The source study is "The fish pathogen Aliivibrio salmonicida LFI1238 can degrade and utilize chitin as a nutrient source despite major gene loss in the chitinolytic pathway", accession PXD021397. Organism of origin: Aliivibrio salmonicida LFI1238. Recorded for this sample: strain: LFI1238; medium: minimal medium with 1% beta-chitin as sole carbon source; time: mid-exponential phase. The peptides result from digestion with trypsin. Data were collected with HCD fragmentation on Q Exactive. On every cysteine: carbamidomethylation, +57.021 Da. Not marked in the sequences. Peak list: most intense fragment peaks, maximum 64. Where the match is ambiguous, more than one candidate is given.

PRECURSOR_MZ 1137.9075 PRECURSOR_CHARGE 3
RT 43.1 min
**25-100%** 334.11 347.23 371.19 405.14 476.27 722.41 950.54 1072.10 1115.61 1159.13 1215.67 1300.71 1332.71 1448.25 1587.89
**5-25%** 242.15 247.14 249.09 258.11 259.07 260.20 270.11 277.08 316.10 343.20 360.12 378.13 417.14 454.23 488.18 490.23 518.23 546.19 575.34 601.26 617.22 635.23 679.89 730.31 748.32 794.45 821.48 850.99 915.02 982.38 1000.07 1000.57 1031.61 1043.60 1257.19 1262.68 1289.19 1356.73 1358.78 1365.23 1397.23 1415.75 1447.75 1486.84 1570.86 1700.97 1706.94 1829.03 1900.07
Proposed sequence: IAGEM[Oxidation]TESM[Oxidation]LSSGSVAQITQGNRPIVFVESIK
Estimated confidence: 99%
Modified residues: oxidation on M5 and oxidation on M9 | Molecular formula: C145H243N39O51S2 | Matched intensity: 91% | Bond coverage: 25 of 31 | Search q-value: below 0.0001 | Organism: Aliivibrio salmonicida | Residues whose order the peaks leave open: I1-G3, G21-R23, P24-I25, I31-K32
Interpreted peaks: 260.20 [y2]; 347.23 [y3]; 476.27 [y4]; 575.34 [y5]; 722.41 [y6]; 821.48 [y7]; 1031.61 [y9]; 1358.78 [y12]; 679.89 [y12 2+]; 1486.84 [y13]; 1587.89 [y14]; 794.45 [y14 2+]; 1700.97 [y15]; 850.99 [y15 2+]; 1829.03 [y16]; 915.02 [y16 2+]; 1900.07 [y17]; 950.54 [y17 2+]; 1000.07 [y18 2+]; 1043.60 [y19 2+]; 1072.10 [y20 2+]; 1115.61 [y21 2+]; 1159.13 [y22 2+]; 1215.67 [y23 2+]; 1289.19 [y24 2+]; 1332.71 [y25 2+]; 1397.23 [y26 2+]; 1447.75 [y27 2+]; 242.15 [b3]; 371.19 [b4]; 518.23 [b5]; 748.32 [b7]; 982.38 [b9]; 1570.86 [y14-NH3]; 1257.19 [y24-CH4SO 2+]; 1300.71 [y25-CH4SO 2+]; 1365.23 [y26-CH4SO 2+]; 1415.75 [y27-CH4SO 2+]; 454.23 [b5-CH4SO]; 601.26 [b6-H2O]; 730.31 [b7-H2O]; 343.20 [a4]; 490.23 [a5]; 247.14 [internal VF]; 249.09 [internal M[Oxidation]T]; 258.11 [internal AGE]; 259.07 [internal EM[Oxidation]-H2O]; 277.08 [internal EM[Oxidation]]; 316.10 [internal GEM[Oxidation]-H2O]; 334.11 [internal GEM[Oxidation]]; 360.12 [internal EM[Oxidation]T-H2O]; 378.13 [internal EM[Oxidation]T]; 405.14 [internal AGEM[Oxidation]]; 1000.57 [y18 2+ M+1]; 1448.25 [y27 2+ M+1]